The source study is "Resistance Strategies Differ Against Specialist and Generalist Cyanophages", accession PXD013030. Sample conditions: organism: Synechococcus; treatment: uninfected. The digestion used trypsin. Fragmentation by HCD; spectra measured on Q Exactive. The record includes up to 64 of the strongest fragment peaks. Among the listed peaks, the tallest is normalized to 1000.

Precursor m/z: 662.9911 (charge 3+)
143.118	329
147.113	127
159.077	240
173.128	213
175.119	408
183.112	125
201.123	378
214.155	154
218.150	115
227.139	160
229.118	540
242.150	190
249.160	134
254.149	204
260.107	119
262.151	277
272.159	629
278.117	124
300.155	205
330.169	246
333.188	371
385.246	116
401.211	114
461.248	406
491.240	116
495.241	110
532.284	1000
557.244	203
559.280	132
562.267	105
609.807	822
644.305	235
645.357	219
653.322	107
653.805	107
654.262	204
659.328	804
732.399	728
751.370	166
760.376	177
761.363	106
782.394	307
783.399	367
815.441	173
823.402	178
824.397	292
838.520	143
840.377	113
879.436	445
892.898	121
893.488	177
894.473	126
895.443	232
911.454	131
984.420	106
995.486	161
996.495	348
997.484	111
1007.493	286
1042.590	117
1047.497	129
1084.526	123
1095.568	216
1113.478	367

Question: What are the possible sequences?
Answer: SAIYTTTNQQM(+15.99)SLAQASR
Confidence: 99%

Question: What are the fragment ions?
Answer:
ion	m/z
b(2)	159.077
y(1)	175.119
b(3)-H2O	254.149
y(2)	262.151
b(3)	272.159
y(3)	333.188
y(4)	461.248
y(9)-H2O^2+	495.241
y(5)	532.284
y(10)-H2O^2+	559.280
y(7)	732.399
y(8)-CH4SO	815.441
y(8)	879.436
y(9)	1007.493

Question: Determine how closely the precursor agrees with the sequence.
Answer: Theory gives m/z 662.9898; the error is then +1.9 ppm.

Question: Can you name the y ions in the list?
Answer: y1, y2, y3, y4, y5, y7, y8 and y9.

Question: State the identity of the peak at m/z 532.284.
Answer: m/z 532.284: y(5), the last 5 residues (AQASR), charge 1+.